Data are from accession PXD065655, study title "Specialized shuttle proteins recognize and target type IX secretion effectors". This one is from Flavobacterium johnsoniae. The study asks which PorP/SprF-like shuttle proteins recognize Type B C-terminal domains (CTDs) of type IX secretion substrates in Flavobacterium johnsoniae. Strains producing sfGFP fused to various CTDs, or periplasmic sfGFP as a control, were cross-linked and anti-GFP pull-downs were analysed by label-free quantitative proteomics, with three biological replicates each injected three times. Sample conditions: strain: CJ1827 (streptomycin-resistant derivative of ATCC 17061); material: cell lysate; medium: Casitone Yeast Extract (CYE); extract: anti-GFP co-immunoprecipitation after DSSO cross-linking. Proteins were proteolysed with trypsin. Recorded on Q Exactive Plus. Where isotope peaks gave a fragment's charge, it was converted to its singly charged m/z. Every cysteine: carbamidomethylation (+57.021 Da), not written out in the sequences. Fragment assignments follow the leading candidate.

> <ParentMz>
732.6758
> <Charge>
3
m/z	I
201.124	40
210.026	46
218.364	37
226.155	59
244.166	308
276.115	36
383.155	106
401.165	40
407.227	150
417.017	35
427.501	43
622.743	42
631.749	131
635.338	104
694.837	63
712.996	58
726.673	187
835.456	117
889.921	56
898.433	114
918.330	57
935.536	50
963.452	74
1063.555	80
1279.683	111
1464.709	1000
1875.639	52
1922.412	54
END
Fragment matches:
y2 +PK 244.166
y3 +Y 407.227
y5 +ID 635.338
y7 +TV 835.456
y9 +EV 1063.555
y16^2+ 898.433
b3 +[+27.9949]-DKE 401.165
b8 918.330
b11^2+ +SKE 631.749
y2-18 226.155
y16-17^2+ 889.921
b3-18 383.155
b11-18^2+ 622.743
prec-18^3+ 726.673
VT internal 201.124
Rank 1: [+27.9949]-DKEGCGQDSKEVTVIDYPK (about even, 40%)
Observed mass: 2195.006 Da